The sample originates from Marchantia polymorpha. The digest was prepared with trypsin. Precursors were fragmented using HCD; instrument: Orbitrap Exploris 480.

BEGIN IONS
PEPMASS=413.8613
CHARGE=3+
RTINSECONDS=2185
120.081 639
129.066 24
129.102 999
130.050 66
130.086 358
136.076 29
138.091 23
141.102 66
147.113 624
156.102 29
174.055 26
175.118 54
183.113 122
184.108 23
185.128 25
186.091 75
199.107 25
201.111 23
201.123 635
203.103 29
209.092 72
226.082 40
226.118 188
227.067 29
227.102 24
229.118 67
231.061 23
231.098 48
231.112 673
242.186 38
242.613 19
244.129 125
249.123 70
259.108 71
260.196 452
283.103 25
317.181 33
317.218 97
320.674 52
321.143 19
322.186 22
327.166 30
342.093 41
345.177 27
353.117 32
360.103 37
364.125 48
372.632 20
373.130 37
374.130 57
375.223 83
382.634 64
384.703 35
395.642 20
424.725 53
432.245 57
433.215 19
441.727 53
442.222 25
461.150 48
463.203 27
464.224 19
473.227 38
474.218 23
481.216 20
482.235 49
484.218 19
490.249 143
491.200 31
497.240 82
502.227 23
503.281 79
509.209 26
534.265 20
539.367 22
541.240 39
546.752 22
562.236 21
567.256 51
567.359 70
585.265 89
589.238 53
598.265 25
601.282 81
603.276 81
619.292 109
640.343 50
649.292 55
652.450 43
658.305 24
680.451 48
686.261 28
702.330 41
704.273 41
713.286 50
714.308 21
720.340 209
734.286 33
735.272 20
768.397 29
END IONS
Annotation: 120.081 -> F immonium, 129.102 -> y_1-H2O, 130.086 -> y_1-NH3, 147.113 -> y_1, 242.186 -> y_2-H2O, 249.123 -> a_2, 259.108 -> b_2-H2O, 260.196 -> y_2, 327.166 -> int. DKT-H2O, 342.093 -> int. EDD-H2O, 345.177 -> int. DKT, 360.103 -> int. EDD, 374.130 -> b_3-H2O, 375.223 -> y_3, 424.725 -> y_7++, 461.150 -> int. TEDD, 473.227 -> y_4-NH3, 474.218 -> int. DKTE, 482.235 -> y_8++, 490.249 -> y_4, 502.227 -> b_4-H2O, 601.282 -> y_5-H2O, 603.276 -> b_5-H2O, 619.292 -> y_5, 702.330 -> y_6-H2O, 720.340 -> y_6
Top candidate: EFDKTEDDLK
P(correct): 99%
Error: -3.7 ppm
Bonds covered: 8 of 9
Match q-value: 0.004
Measured neutral mass: 1238.562 Da